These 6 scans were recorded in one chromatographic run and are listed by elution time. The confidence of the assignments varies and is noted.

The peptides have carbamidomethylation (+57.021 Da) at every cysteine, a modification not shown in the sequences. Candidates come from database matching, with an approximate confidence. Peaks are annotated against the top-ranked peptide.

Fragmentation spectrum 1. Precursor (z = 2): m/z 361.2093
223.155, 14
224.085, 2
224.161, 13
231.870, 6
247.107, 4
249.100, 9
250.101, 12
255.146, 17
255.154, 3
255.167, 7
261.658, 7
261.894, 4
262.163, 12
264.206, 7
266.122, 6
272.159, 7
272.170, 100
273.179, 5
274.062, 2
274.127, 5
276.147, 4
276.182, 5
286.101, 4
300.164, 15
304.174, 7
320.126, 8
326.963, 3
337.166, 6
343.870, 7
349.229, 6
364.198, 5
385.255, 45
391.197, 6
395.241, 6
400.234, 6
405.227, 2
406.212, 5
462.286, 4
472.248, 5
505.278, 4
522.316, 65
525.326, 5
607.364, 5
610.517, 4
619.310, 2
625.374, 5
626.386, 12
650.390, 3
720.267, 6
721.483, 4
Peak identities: {"y2-NH3": 255.15, "y2": 272.17, "b3-H2O": 304.17, "y4": 400.23}
Possible peptides:
  LAHAGPR (confidence 80%)

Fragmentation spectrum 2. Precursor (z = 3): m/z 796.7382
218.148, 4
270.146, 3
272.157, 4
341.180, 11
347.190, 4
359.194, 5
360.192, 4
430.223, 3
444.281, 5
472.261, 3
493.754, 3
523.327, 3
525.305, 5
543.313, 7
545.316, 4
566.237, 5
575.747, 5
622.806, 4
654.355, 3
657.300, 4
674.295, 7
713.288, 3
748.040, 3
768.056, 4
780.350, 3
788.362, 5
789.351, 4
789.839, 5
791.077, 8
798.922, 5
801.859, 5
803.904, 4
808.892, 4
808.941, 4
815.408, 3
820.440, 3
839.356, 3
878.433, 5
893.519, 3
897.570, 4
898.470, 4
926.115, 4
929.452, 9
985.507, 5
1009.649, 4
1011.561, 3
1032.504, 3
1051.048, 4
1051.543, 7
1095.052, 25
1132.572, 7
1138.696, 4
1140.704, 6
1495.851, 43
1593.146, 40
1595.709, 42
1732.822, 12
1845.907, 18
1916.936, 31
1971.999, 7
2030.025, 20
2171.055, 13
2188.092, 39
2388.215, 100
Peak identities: {"y2": 218.15, "b3-H2O": 270.15, "b4-H2O": 341.18, "y3": 347.19, "b4": 359.19, "b6-H2O": 525.31, "b6": 543.31, "prec-NH3+++": 791.08, "y8": 898.47, "b17++": 929.45, "y9": 985.51, "y19++": 1051.05, "y19++ iso1": 1051.54, "y10": 1132.57, "y15": 1732.82, "y16": 1845.91, "y17": 1916.94, "y18": 2030.03, "b20": 2171.06, "y20": 2188.09, "prec": 2388.22}
Possible peptides:
  SLSAIALNKDDQFSTHEIAEAK (confidence 99%)
Modified residues: none

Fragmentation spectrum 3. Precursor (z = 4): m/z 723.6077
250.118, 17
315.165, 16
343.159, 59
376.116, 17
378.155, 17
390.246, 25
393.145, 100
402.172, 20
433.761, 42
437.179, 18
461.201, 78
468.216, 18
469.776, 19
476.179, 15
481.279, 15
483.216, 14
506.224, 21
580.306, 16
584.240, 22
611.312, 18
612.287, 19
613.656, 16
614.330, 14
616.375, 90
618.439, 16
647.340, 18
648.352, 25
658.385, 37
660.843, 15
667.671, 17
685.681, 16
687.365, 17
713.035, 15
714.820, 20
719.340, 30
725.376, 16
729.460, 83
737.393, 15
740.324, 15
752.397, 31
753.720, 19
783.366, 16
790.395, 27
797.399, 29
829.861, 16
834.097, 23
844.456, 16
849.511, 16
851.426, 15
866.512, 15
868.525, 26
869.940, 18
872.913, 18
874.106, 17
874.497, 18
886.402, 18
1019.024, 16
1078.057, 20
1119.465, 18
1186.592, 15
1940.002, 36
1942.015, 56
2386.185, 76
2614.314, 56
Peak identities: {"a2": 250.12, "int NDI": 343.16, "b3-NH3": 376.12, "b3": 393.15, "y8++": 433.76, "b4": 506.22, "y17+++": 613.66, "y6": 616.38, "y18+++": 647.34, "y19+++": 685.68, "y13++": 687.37, "prec-NH3++++": 719.34, "y7": 729.46, "y21+++": 752.40, "y8": 866.51, "y19-H2O++": 1019.02, "y18": 1940.00, "y22": 2386.19, "y24": 2614.31}
Possible peptides:
  YNDIMTVDTTHQVFSSDAHLGGITIR (confidence 90%)
Modified residues: none

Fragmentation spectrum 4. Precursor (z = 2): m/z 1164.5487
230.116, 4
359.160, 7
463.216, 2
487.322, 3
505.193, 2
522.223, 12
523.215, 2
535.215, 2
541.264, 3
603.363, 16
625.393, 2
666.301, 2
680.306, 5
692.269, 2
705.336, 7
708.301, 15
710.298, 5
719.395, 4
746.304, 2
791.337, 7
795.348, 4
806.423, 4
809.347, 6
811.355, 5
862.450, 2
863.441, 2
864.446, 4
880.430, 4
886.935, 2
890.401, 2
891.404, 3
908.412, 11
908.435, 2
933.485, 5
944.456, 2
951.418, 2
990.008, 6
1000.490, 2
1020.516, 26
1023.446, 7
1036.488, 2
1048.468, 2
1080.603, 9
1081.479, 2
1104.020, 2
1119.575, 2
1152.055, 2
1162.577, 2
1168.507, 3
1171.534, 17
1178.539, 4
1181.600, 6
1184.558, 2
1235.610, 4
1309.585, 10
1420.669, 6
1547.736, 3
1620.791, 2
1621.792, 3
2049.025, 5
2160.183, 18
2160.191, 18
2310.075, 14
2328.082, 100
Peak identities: {"b2": 230.12, "b3": 359.16, "b4-NH3": 505.19, "b4": 522.22, "y5": 603.36, "a5": 680.31, "b5": 708.30, "b6-H2O": 791.34, "b6": 809.35, "y8": 862.45, "b7-H2O": 890.40, "b7-NH3": 891.40, "b7": 908.41, "y9": 933.49, "y10": 1020.52, "b8": 1023.45, "y11": 1119.58, "y14": 1420.67, "y16": 1620.79, "y16 iso1": 1621.79, "prec": 2328.08}
Possible peptides:
  TQEYWTVDADVSAGSDPFLAR (confidence 99%)
Modified residues: none

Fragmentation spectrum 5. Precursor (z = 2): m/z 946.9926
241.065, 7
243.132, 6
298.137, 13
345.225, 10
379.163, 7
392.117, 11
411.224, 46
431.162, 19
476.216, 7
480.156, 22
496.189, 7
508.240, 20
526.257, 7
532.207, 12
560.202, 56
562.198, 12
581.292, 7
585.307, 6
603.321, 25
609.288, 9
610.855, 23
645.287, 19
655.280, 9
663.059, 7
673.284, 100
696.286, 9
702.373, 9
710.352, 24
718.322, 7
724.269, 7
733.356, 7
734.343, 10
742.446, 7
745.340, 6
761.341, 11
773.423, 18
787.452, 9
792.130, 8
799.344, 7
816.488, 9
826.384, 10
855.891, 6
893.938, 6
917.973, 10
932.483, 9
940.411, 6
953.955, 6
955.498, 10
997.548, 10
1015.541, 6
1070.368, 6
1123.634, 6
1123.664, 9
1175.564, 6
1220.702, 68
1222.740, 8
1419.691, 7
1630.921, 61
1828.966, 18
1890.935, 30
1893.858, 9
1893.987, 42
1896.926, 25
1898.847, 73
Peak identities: {"int PAEL": 411.22, "b4": 431.16, "a5": 532.21, "b5": 560.20, "b6-CH4SO": 609.29, "y12++": 610.86, "b6-H2O": 655.28, "b6": 673.28, "y11": 1123.63, "y12": 1220.70, "y16": 1630.92}
Possible peptides:
  DM(ox)PAELPPGLVLAATPER (confidence 90%)
Modified residues: oxidation on M2

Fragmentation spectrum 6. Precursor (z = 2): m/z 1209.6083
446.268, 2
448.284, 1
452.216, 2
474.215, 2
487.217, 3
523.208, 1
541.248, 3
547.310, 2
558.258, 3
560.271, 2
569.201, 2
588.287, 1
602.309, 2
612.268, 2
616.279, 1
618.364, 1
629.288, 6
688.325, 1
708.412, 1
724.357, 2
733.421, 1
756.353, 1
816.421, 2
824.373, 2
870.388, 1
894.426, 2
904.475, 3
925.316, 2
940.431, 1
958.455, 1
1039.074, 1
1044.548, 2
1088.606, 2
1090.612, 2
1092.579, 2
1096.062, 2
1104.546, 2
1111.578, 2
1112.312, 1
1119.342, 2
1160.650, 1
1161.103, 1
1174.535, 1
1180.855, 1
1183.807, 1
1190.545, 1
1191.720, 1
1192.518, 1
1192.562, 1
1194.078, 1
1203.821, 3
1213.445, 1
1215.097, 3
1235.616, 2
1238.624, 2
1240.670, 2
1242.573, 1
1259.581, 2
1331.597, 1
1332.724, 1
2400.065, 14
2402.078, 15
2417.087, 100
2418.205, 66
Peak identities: {"y4": 446.27, "b4": 487.22, "y5": 547.31, "b5": 558.26, "b6-NH3": 612.27, "b6": 629.29, "y8": 904.48, "b9-H2O": 940.43, "b9": 958.46, "y10": 1088.61, "b12-NH3": 1242.57, "b12": 1259.58, "prec": 2418.21}
Possible peptides:
  TEQQAASLEETAAALDELTATVR (confidence 90%)
Modified residues: none

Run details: The sample comes from Caulobacter vibrioides NA1000. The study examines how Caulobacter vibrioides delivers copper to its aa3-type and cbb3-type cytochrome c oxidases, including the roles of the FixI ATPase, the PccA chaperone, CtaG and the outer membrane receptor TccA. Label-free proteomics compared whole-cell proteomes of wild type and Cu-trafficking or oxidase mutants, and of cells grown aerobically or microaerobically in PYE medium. The sample was digested using trypsin. Spectrometer: timsTOF Pro.